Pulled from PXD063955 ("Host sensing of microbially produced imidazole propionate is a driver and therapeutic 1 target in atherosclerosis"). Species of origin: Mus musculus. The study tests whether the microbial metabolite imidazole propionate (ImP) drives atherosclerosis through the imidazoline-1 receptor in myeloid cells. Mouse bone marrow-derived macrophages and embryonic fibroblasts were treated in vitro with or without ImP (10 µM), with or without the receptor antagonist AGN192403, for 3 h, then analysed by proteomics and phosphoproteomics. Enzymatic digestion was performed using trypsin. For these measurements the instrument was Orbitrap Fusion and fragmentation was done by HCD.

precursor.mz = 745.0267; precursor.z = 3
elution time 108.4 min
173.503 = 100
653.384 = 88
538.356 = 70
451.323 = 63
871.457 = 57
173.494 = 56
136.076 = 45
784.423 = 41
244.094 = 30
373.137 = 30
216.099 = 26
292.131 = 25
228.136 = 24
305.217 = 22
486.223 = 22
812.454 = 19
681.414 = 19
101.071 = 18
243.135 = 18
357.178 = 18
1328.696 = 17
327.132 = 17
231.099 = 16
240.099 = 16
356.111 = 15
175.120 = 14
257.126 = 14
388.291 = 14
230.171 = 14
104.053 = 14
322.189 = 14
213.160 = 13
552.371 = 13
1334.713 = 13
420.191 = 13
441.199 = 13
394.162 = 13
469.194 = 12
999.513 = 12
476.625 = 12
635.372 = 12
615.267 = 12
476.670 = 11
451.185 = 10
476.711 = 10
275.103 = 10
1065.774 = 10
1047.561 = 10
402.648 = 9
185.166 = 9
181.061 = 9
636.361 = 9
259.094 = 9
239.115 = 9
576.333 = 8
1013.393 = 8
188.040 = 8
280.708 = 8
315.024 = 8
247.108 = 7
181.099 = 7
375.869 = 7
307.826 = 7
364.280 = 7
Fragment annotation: 451.323 [y1 +K(+304.21)] | 538.356 [y2 +S] | 653.384 [y3 +D] | 784.423 [y4 +M] | 871.457 [y5 +S] | 999.513 [y6 +Q] | 228.136 [b2 +IN] | 357.178 [b3 +E] | 486.223 [b4 +E] | 635.372 [y3-H2O] | 636.361 [y3-NH3] | 469.194 [b4-NH3] | 373.137 [int NEE] | 420.191 [int QYQ] | 101.071 [imm. Q] | 104.053 [imm. M] | 136.076 [imm. Y] | 305.217 [cleaved tag]
Top candidate: INEELESQYQQSMDSK(+304.21), 99%
Monoisotopic mass: 2232.0541 Da
Mass error: +1.9 ppm
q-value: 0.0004